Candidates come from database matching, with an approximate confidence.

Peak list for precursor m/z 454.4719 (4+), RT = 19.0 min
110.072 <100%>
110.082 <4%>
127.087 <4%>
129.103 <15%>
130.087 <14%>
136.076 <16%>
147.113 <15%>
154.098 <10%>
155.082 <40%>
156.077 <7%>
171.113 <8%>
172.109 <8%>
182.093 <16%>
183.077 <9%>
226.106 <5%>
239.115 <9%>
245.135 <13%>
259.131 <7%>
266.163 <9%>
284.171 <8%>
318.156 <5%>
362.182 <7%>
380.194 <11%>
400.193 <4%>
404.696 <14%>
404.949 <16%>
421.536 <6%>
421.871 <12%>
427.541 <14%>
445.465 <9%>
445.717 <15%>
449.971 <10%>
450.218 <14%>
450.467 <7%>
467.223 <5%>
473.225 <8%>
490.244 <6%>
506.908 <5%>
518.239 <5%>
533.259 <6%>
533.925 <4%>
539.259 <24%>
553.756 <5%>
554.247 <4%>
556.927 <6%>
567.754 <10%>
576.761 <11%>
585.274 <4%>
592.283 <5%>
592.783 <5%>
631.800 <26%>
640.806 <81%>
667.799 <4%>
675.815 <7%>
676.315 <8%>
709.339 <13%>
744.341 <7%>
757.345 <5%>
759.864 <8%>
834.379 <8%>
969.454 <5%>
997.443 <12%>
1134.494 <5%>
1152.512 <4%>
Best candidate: QAPTHPSRDYSQYHK (prob. 0.99)
PTMs: none
Molecular formula: C79H115N25O25
Theoretical neutral mass: 1813.8496 Da
Precursor error: +4.9 ppm
Matched intensity: 67%
Bond coverage: 7 of 14
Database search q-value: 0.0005
Stretches of unproven order: Q1-A2, S7-Y13
Peak annotations:
immonium H	110.072
y10++	640.806
y10-H2O++	631.800
y13+++	539.259
immonium Y	136.076
y13++++ iso1	404.949
b2-H2O	182.093
y1	147.113
y1-H2O	129.103
y13++++	404.696
y10+++	427.541
parent-NH3++++	450.218
y1-NH3	130.087
y11++	709.339
b4-H2O	380.194
parent-H2O++++	449.971
y2-H2O	266.163
internal TH	239.115
b2-NH3	183.077
b12-NH3++	676.315
y12++	759.864
a2	172.109
y11+++	473.225
y2	284.171
b12-H2O++	675.815
parent-NH3++++ iso1	450.467
b5-H2O++	259.131
b14+++	556.927
y9++ iso1	592.783
b5-NH3	518.239
b13-H2O++	757.345
y12+++	506.908
y9++	592.283

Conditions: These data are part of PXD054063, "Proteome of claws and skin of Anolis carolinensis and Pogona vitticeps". Species in the dataset: Anolis carolinensis and Pogona vitticeps. Conditions of this sample: material: back skin. Proteins were subjected to digestion with trypsin. Acquisition: HCD on Orbitrap Exploris 480.